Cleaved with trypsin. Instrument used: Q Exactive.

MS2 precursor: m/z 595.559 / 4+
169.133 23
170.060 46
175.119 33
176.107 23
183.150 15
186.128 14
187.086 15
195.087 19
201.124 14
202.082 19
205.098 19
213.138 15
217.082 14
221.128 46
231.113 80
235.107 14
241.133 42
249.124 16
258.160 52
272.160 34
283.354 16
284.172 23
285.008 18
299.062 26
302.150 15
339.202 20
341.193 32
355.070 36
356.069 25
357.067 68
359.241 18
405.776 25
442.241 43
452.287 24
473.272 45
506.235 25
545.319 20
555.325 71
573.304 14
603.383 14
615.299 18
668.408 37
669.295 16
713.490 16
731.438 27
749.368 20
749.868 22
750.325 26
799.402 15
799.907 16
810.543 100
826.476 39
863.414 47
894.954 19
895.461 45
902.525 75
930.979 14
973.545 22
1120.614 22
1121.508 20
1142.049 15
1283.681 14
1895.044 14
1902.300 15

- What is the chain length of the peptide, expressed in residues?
  22 residues long.

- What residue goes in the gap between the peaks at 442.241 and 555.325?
  gap=113.084; residue=leucine or isoleucine (L/I); residue mass=113.084

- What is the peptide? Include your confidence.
  TGIFTAPVDGHYFFSAILTGHK
Assignment confidence: 0.99
Next best: nothing close

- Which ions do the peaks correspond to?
  272.16 is b3+, 284.17 is y2+, 341.19 is y3+, 442.24 is y4+, 506.24 is int(PVDGH), 555.33 is y5+, 573.30 is b6-H2O+, 668.41 is y6+, 669.30 is int(PVDGHY), 826.48 is y8+, 894.95 is y16++, 973.55 is y9+, 1120.61 is y10+, 1283.68 is y11+

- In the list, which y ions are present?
  y2, y3, y4, y5, y6, y8, y9, y10, y11 and y16.

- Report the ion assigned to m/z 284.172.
  The signal at m/z 284.172 corresponds to y2+, namely the last 2 residues (HK), charge 1+.